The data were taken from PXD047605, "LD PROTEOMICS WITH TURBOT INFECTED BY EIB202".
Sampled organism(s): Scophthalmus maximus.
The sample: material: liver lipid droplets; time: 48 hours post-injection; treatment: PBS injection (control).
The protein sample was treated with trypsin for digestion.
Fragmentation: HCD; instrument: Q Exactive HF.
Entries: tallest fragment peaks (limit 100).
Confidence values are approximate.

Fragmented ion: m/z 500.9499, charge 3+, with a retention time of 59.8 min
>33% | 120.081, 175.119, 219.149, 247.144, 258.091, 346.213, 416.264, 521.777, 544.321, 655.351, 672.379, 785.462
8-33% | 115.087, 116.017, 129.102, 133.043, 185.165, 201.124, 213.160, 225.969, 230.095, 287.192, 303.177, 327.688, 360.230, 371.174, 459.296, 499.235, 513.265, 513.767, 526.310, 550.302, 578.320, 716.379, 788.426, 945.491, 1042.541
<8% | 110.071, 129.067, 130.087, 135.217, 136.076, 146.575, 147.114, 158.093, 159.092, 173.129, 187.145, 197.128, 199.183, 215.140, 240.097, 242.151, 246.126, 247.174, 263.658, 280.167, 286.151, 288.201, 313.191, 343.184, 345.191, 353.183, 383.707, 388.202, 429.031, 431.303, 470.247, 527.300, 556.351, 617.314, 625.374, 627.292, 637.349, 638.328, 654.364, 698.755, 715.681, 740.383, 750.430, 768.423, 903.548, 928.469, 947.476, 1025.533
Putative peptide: VFVLPC[Carbamidomethyl]IQQIQR, probability 0.80; alternatively VFVIPC[Carbamidomethyl]IQQIQR, probability 0.15
Precursor neutral mass: 1499.828 Da
Fragment ions under the best match:
| m/z | ion |
|---|---|
| 175.119 | y1 |
| 303.177 | y2 |
| 416.264 | y3 |
| 544.321 | y4 |
| 672.379 | y5 |
| 785.462 | y6 |
| 945.491 | y7 |
| 1042.541 | y8 |
| 521.777 | y8++ |
| 578.320 | y9++ |
| 247.144 | b2 |
| 346.213 | b3 |
| 459.296 | b4 |
| 556.351 | b5 |
| 716.379 | b6 |
| 158.093 | y1-NH3 |
| 286.151 | y2-NH3 |
| 526.310 | y4-H2O |
| 655.351 | y5-NH3 |
| 928.469 | y7-NH3 |
| 513.265 | y8-NH3++ |
| 219.149 | a2 |
| 431.303 | a4 |
| 185.165 | VL-CO internal |
| 213.160 | VL internal |
| 230.095 | PC[Carbamidomethyl]-CO internal |
| 242.151 | IQ internal |
| 258.091 | PC[Carbamidomethyl] internal |
| 360.230 | FVL internal |
| 371.174 | LPC[Carbamidomethyl] internal |
| 499.235 | PC[Carbamidomethyl]IQ internal |
| 627.292 | PC[Carbamidomethyl]IQQ internal |
| 120.081 | imm. F |
| 133.043 | imm. C(cam) |
| 513.767 | y8-NH3++ 13C |